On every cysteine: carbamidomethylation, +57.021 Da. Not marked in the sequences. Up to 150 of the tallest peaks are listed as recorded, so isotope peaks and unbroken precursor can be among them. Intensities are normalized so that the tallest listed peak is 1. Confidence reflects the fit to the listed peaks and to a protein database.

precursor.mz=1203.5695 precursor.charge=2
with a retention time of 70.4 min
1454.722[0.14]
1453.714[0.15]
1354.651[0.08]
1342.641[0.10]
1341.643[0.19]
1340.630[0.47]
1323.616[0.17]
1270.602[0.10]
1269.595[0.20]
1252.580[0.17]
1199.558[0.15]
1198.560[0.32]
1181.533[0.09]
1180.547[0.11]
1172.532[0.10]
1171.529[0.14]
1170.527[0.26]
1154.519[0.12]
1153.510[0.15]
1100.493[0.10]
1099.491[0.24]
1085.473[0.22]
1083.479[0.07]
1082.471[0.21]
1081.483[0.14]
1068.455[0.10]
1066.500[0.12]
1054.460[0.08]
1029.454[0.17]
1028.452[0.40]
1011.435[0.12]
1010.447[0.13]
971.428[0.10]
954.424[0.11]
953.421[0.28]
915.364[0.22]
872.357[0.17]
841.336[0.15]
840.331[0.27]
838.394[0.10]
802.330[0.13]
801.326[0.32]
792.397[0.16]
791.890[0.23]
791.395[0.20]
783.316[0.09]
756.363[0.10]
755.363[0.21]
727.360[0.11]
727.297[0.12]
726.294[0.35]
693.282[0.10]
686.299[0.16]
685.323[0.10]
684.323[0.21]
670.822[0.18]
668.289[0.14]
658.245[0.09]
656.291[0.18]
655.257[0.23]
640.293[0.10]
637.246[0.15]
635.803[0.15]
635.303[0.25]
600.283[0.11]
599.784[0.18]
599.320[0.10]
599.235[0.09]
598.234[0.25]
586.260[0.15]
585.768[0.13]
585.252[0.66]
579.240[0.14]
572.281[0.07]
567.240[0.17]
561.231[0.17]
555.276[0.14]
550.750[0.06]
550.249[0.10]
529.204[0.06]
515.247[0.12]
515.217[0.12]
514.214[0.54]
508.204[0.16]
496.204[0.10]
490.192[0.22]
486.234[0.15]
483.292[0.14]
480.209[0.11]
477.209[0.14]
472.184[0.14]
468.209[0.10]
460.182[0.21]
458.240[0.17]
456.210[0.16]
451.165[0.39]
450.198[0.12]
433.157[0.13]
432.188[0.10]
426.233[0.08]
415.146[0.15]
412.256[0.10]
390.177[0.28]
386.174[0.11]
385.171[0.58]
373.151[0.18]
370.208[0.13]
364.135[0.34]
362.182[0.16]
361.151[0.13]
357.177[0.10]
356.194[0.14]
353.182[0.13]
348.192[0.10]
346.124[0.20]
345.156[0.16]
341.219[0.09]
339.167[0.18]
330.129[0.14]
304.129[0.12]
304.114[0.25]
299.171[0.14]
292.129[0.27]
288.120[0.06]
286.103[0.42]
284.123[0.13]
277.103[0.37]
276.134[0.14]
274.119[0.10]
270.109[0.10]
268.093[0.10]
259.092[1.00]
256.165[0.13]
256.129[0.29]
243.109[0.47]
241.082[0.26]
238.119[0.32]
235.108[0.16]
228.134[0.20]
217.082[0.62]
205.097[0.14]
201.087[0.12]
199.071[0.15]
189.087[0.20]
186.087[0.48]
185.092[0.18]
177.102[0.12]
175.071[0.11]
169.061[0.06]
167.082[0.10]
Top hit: VAPSAEEATDNLAALLNAGFSSEE [0.99]
Modifications: none; Chemical formula: C102H160N26O41; Precursor error: +0.4 ppm; Intensity explained: 51%; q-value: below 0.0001; Protein match: DNA-directed RNA polymerase subunit beta' (rpoC, B6ENR2); Protein positions: 1378-1401; Species: Aliivibrio salmonicida; Measured neutral mass: 2405.124 Da; Order taken from the database: V1-A5, T9-D10
Matched peaks:
int. APS-H2O: 238.12
int. NAG: 243.11
int. APS: 256.13
int. LAA: 256.17
y2-H2O: 259.09
int. SAE-H2O: 270.11
int. GFS-H2O: 274.12
int. AGF: 276.13
y2: 277.10
int. SSE-H2O: 286.10
int. SAE: 288.12
int. GFS: 292.13
int. NLA: 299.17
int. SSE: 304.11
int. AEE: 330.13
int. LLN: 341.22
y3-H2O: 346.12
int. LNAG: 356.19
y3: 364.14
int. NLAA: 370.21
int. PSAE: 385.17
int. PSAE M+1: 386.17
int. NAGF: 390.18
int. ALLN: 412.26
b5: 426.23
y4-H2O: 433.16
y4: 451.17
int. PSAEE: 514.21
int. PSAEE M+1: 515.22
b6: 555.28
int. PSAEEA: 585.25
int. PSAEEA M+1: 586.26
y5: 598.23
y5 M+1: 599.24
y6-H2O: 637.25
y6: 655.26
b7: 684.32
b7 M+1: 685.32
y7: 726.29
y7 M+1: 727.30
a8: 727.36
b8: 755.36
b8 M+1: 756.36
b9-H2O: 838.39
y8: 840.33
y8 M+1: 841.34
y9: 953.42
y9 M+1: 954.42
b10: 971.43
y10: 1066.50
b11-NH3: 1068.46
b11: 1085.47
b12-H2O: 1180.55
b12-NH3: 1181.53
b12: 1198.56
b12 M+1: 1199.56
b13-NH3: 1252.58
b13: 1269.60
b13 M+1: 1270.60
b14-NH3: 1323.62
b14: 1340.63
b14 M+1: 1341.64
b14 M+2: 1342.64
b15: 1453.71
b15 M+1: 1454.72

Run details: The sample derives from Aliivibrio salmonicida LFI1238. Experimental condition: strain: LFI1238; medium: minimal medium with 1% beta-chitin as sole carbon source; time: mid-exponential phase. The proteins were cleaved with trypsin. Instrument and fragmentation method: Q Exactive, HCD.